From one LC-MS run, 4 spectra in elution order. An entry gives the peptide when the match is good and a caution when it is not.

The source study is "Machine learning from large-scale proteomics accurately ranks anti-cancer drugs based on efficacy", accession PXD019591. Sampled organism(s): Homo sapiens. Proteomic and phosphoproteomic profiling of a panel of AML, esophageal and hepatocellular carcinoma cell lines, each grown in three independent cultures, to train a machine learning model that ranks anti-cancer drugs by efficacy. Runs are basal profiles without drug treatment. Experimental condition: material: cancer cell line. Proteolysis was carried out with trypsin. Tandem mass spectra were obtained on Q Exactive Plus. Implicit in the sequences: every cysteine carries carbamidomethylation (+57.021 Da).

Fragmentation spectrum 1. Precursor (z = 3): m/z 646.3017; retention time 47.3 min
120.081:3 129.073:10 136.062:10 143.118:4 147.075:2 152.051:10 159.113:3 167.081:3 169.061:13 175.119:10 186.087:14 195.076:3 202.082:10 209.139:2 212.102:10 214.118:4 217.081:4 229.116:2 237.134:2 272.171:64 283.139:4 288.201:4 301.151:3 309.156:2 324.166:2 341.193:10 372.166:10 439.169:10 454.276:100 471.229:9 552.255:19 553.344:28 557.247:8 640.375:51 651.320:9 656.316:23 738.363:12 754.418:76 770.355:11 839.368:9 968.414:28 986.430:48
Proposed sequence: GQSFHVNSEVNSVLS(ph)PR 0.99
Mods: phosphorylation on S15 | Mass error: -0.4 ppm | Explained intensity: 87% | Backbone bonds with an ion: 10 of 16
Fragment annotation:
175.119,y1
272.171,y2
439.169,y3
552.255,y4
651.320,y5
186.087,b2
557.247,b5
656.316,b6
770.355,b7
986.430,b9
341.193,y3-H3PO4
454.276,y4-H3PO4
553.344,y5-H3PO4
640.375,y6-H3PO4
754.418,y7-H3PO4
169.061,b2-NH3
839.368,b8-H2O
968.414,b9-H2O
202.082,int(NS)
209.139,int(HV-CO)
214.118,int(VN)
217.081,int(SE)
229.116,int(EV)
237.134,int(HV)
283.139,int(VNS-H2O)
301.151,int(VNS)
372.166,int(SFH)
120.081,imm. F

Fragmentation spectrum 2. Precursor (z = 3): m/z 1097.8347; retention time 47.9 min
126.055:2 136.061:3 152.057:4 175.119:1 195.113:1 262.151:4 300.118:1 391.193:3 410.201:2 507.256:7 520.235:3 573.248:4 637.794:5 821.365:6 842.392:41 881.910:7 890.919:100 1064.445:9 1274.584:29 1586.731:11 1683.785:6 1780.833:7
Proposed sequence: VSSTESVIQSNT(ph)PTPPPSQPLNETAEEESR 0.30 / VSSTES(ph)VIQSNTPTPPPSQPLNETAEEESR 0.15 / VS(ph)STESVIQSNTPTPPPSQPLNETAEEESR 0.10 / VSS(ph)TESVIQSNTPTPPPSQPLNETAEEESR 0.10
Same sequence; the site is what is uncertain.
Fragment annotation for the first candidate:
175.119,y1
262.151,y2
391.193,y3
520.235,y4
821.365,y7
1064.445,y9
1274.584,y11
637.794,y11++
1586.731,y14
1683.785,y15
842.392,y15++
1780.833,y16
890.919,y16++
881.910,y16-H2O++
573.248,b6-H2O
195.113,int(PP)
410.201,int(PPSQ)
507.256,int(PPPSQ)

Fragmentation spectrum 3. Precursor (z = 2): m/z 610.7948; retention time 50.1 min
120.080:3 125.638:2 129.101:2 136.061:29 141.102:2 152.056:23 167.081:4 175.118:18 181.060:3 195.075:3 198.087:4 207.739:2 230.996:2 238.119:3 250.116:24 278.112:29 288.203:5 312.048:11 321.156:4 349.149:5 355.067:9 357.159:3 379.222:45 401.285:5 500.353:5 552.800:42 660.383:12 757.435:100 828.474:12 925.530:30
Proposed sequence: QS(ph)PAPCVLLR 0.99
Mods: phosphorylation on S2 | Mass error: -2.8 ppm | Explained intensity: 54% | Backbone bonds with an ion: 8 of 9
Fragment annotation:
175.118,y1
288.203,y2
401.285,y3
500.353,y4
660.383,y5
757.435,y6
379.222,y6++
828.474,y7
925.530,y8
198.087,b2-H3PO4
357.159,int(PCV)

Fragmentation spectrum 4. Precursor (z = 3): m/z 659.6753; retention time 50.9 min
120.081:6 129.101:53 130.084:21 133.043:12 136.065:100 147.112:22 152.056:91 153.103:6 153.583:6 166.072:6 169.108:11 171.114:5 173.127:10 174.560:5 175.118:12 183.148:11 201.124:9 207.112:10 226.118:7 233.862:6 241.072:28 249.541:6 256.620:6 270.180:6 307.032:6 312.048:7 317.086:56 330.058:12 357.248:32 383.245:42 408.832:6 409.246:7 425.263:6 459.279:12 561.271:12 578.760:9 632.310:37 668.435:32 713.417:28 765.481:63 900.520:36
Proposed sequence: KLT(ph)VN(deam)GVCASTPPLTPIK 0.60
Fragment annotation:
147.112,y1
357.248,y3
668.435,y6
765.481,y7
383.245,y7++
129.101,y1-H2O
130.084,y1-NH3
409.246,int(TPPL)
133.043,imm. C(cam)